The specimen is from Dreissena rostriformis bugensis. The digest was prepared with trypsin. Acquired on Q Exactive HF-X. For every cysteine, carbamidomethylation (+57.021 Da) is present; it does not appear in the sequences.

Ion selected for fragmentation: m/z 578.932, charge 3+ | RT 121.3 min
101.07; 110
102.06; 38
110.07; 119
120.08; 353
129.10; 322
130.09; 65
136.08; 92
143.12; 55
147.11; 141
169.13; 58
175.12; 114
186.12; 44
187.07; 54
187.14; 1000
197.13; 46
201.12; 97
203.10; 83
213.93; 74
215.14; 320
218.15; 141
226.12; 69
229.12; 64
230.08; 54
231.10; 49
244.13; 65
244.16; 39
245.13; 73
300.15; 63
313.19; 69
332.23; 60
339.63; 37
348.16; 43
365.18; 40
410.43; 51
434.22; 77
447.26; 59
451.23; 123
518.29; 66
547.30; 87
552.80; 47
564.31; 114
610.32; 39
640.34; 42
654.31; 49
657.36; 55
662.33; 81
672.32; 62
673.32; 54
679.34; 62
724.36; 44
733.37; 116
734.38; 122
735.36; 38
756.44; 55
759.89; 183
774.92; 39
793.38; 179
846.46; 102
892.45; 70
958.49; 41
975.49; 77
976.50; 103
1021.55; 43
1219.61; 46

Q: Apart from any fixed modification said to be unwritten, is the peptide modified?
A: Yes: oxidation on M1 and oxidation on M4.

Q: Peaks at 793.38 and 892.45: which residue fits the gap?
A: A residue mass of 99.07, that of valine (V), matches the observed gap of 99.07.

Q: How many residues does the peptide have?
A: 14 residues long.

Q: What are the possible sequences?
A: M[Oxidation]SIM[Oxidation]NSFVNDIFER
ID confidence: 0.99

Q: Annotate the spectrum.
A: imm. F (120.08) | y6 (793.38) | y3 (451.23) | y1 (175.12) | y4 (564.31) | y7 (892.45) | y3²⁺ (226.12) | y5 (679.34) | b3 (348.16) | imm. E (102.06)

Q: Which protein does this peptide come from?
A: Histone H2B (DPMN_194676, A0A9D3XW91, Dreissena polymorpha), residues 58 to 71; number of other genes with the same peptide: 3.